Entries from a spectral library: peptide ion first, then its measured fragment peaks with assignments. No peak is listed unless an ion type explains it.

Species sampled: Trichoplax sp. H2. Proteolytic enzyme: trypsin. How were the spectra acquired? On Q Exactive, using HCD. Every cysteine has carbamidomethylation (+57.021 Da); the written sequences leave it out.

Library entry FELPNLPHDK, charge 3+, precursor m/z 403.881
x=84.081; relInt=2460; label=K-NH3 immonium
x=86.097; relInt=7266; label=L/I immonium
x=102.055; relInt=559; label=E immonium
x=110.072; relInt=406; label=H immonium
x=120.081; relInt=10000; label=F immonium
x=129.102; relInt=1759; label=y1-H2O
x=130.086; relInt=1808; label=y1-NH3
x=147.112; relInt=1824; label=y1
x=212.102; relInt=867; label=internal PN
x=248.628; relInt=514; label=y4²⁺
x=249.123; relInt=944; label=a2
x=277.117; relInt=976; label=b2
x=399.196; relInt=439; label=y3
x=410.718; relInt=1038; label=y7²⁺
x=496.249; relInt=844; label=y4
Assignment confidence: very high, 99%

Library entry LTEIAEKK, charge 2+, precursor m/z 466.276
x=74.061; relInt=317; label=T immonium
x=84.045; relInt=136; label=E-H2O immonium
x=84.081; relInt=2542; label=K-NH3 immonium
x=86.097; relInt=10000; label=L/I immonium
x=102.055; relInt=527; label=E immonium
x=129.102; relInt=3252; label=y1-H2O
x=130.086; relInt=632; label=y1-NH3
x=147.113; relInt=1084; label=y1
x=187.144; relInt=3711; label=a2
x=197.128; relInt=1654; label=b2-H2O
x=203.103; relInt=309; label=internal TE-CO
x=213.087; relInt=130; label=internal TE-H2O
x=215.139; relInt=2620; label=b2
x=231.097; relInt=583; label=internal TE
x=240.134; relInt=504; label=internal EK-H2O
x=258.145; relInt=137; label=internal EK
x=275.208; relInt=1575; label=y2
x=314.171; relInt=136; label=internal EIA
x=326.170; relInt=771; label=b3-H2O
x=329.182; relInt=124; label=internal AEK
x=344.182; relInt=623; label=b3
x=350.205; relInt=588; label=y6-H2O²⁺
x=404.250; relInt=341; label=y3
x=409.735; relInt=993; label=y7²⁺
x=415.221; relInt=298; label=internal TEIA
x=443.210; relInt=132; label=internal EIAE
x=475.288; relInt=1458; label=y4
x=588.373; relInt=1144; label=y5
x=699.398; relInt=380; label=y6-H2O
x=717.416; relInt=1223; label=y6
x=818.456; relInt=413; label=y7
Assignment confidence: very high, 99%

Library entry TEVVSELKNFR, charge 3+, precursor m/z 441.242
x=72.081; relInt=8794; label=V immonium
x=74.061; relInt=3596; label=a1
x=84.045; relInt=2529; label=E-H2O immonium
x=84.081; relInt=4473; label=K-NH3 immonium
x=86.097; relInt=10000; label=L/I immonium
x=102.055; relInt=1543; label=E immonium
x=120.081; relInt=670; label=F immonium
x=171.149; relInt=3643; label=internal VV-CO
x=175.119; relInt=658; label=y1
x=199.144; relInt=1235; label=internal VV
x=203.103; relInt=4724; label=a2
x=217.081; relInt=399; label=internal SE
x=231.097; relInt=3176; label=b2
x=322.184; relInt=393; label=y2
x=339.207; relInt=513; label=y5²⁺
x=436.230; relInt=657; label=y3
x=447.244; relInt=1943; label=y7²⁺
x=496.776; relInt=599; label=y8²⁺
x=546.318; relInt=337; label=y9²⁺
x=677.398; relInt=544; label=y5
Assignment confidence: very high, 99%